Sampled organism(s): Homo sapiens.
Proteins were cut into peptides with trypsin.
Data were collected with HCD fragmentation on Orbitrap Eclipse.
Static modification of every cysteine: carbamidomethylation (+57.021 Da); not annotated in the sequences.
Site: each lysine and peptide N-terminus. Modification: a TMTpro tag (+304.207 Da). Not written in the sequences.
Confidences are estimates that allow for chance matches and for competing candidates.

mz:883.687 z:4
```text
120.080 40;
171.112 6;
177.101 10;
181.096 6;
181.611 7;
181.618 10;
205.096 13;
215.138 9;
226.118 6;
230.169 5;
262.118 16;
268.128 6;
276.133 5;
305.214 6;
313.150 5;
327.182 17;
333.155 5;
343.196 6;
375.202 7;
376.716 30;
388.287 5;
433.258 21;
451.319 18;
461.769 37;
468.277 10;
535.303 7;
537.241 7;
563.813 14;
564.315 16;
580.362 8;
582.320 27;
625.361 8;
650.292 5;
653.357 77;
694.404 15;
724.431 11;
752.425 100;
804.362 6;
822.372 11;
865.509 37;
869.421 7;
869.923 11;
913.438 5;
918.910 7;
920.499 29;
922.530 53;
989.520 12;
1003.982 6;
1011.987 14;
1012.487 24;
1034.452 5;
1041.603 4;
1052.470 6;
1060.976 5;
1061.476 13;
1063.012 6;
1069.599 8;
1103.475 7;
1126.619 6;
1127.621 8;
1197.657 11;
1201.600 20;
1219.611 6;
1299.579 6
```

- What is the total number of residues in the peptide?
  27 residues long.

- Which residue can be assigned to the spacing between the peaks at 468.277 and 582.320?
  The separation is 114.043, consistent with asparagine (N) at residue mass 114.043.

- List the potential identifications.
  1. YNAVLGFGALTPTSPQSSHPDS[Phospho]PENEK (confidence 99%)

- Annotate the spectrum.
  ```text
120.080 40 [F immonium];
171.112 6 [int AV];
177.101 10 [int GF-CO];
181.096 6 [?];
181.611 7 [?];
181.618 10 [?];
205.096 13 [int GF];
215.138 9 [int LT];
226.118 6 [int PQ];
230.169 5 [?];
262.118 16 [int GFG];
268.128 6 [?];
276.133 5 [int FGA];
305.214 6 [whole tag];
313.150 5 [int SPQ];
327.182 17 [?];
333.155 5 [int GFGA];
343.196 6 [int GALT];
375.202 7 [int LGFG];
376.716 30 [?];
388.287 5 [?];
433.258 21 [?];
451.319 18 [y1+];
461.769 37 [?];
468.277 10 [b1+];
535.303 7 [?];
537.241 7 [int PQSSH];
563.813 14 [?];
564.315 16 [b2-H2O+];
580.362 8 [y2+];
582.320 27 [b2+];
625.361 8 [a3+];
650.292 5 [y8++];
653.357 77 [b3+];
694.404 15 [y3+];
724.431 11 [a4+];
752.425 100 [b4+];
804.362 6 [?];
822.372 11 [?];
865.509 37 [b5+];
869.421 7 [y13-H3PO4++];
869.923 11 [y13-H3PO4++ 13C];
913.438 5 [?];
918.910 7 [?];
920.499 29 [y5+];
922.530 53 [b6+];
989.520 12 [y6-H3PO4+];
1003.982 6 [?];
1011.987 14 [y16-H3PO4++];
1012.487 24 [y16-H3PO4++ 13C];
1034.452 5 [?];
1041.603 4 [a7+];
1052.470 6 [y16-NH3++];
1060.976 5 [y16++];
1061.476 13 [?];
1063.012 6 [?];
1069.599 8 [b7+];
1103.475 7 [?];
1126.619 6 [b8+];
1127.621 8 [b8+ 13C];
1197.657 11 [b9+];
1201.600 20 [y8-H3PO4+];
1219.611 6 [?];
1299.579 6 [y8+]
```